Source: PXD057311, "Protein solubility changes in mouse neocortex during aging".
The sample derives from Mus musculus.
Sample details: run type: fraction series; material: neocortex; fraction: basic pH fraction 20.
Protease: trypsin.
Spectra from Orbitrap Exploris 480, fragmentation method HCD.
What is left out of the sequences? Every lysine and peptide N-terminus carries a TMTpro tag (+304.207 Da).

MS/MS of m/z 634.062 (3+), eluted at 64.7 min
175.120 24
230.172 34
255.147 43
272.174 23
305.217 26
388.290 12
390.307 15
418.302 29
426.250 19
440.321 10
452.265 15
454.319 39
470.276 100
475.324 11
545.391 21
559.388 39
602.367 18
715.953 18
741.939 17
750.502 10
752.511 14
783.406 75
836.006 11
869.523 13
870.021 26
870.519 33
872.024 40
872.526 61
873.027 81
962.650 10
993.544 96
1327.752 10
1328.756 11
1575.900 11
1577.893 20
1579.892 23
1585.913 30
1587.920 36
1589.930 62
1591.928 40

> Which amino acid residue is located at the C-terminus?
It is arginine (R).

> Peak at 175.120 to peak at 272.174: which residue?
The interval measures 97.054 and matches proline (P), residue mass 97.053.

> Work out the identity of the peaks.
175.120 = y1 +R; 272.174 = y2 +P; 470.276 = y4 +PT; 783.406 = y7 +PSE; 993.544 = y9 +PI; 741.939 = y11²⁺ +GK; 418.302 = b1 +L; 475.324 = b2 +G; 454.319 = b3²⁺ +K; 559.388 = b5²⁺ +PI; 715.953 = b8²⁺ +PSE; 255.147 = y2-NH3; 452.265 = y4-H2O; 390.307 = a1; 305.217 = cleaved tag

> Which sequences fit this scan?
LGKPIPSEPTPR (prob. 99%)

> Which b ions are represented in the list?
b1, b2, b3, b5 and b8.

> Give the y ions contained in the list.
y1, y2, y4, y7, y9 and y11.

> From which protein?
Zinc finger RNA binding protein 2 (Zfr2, E9Q5M4), residues 286 to 297.

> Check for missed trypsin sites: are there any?
No.